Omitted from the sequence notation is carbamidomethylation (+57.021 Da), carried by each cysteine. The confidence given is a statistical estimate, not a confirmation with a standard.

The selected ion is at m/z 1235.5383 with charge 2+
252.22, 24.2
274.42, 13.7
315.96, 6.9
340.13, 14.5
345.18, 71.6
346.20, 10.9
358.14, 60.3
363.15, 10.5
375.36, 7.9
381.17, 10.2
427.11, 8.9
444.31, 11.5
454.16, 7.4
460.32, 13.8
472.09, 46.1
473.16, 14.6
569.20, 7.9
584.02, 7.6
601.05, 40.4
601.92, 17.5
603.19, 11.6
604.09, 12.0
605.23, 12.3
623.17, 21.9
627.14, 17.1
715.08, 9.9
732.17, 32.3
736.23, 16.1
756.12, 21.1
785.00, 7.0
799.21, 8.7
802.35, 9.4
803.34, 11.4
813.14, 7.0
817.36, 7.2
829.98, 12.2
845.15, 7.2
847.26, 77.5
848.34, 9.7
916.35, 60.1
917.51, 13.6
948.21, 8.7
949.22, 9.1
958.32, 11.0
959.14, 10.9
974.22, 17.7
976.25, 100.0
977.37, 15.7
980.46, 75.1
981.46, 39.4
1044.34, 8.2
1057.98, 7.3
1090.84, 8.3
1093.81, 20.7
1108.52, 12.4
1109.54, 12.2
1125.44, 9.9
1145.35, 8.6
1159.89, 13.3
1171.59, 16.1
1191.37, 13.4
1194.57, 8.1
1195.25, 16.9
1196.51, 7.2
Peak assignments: 345.18 is y3; 460.32 is y4; 623.17 is y5; 736.23 is y6; 980.46 is y8; 1108.52 is y9; 1125.44 is y19++; 358.14 is b3; 472.09 is b4; 601.05 is b5; 732.17 is b6; 847.26 is b7; 976.25 is b8; 340.13 is b3-H2O; 454.16 is b4-H2O; 584.02 is b5-NH3; 958.32 is b8-H2O; 948.21 is a8; 605.23 is y5-H2O or y10++; 473.16 is b4 13C; 601.92 is b5 13C; 848.34 is b7 13C; 977.37 is b8 13C; 981.46 is y8 13C
Putative peptide: YGHNEMDEPSTTQPM[Oxidation]LYDAVR
How sure: very high
Formula: C104H156N28O38S2; Calculated mass: 2469.0577 Da; Mass error: +1.8 ppm; Matched intensity: 59%; Taxon: Bacillus subtilis; Neutral mass: 2469.062 Da; Residues whose order the peaks leave open: Y1-G2, P9-T12, P14-M15, A19-R21

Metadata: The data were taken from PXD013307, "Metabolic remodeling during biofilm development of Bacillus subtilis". Taxon: Bacillus subtilis subsp. subtilis NCIB 3610 = ATCC 6051 = DSM 10. Conditions of this sample: strain: NCIB 3610; material: pellicle biofilm cells; time: 28 h. Digestion protease: trypsin. How were the ions fragmented? By HCD. Low-resolution MS/MS; allow 0.5 m/z on fragment masses.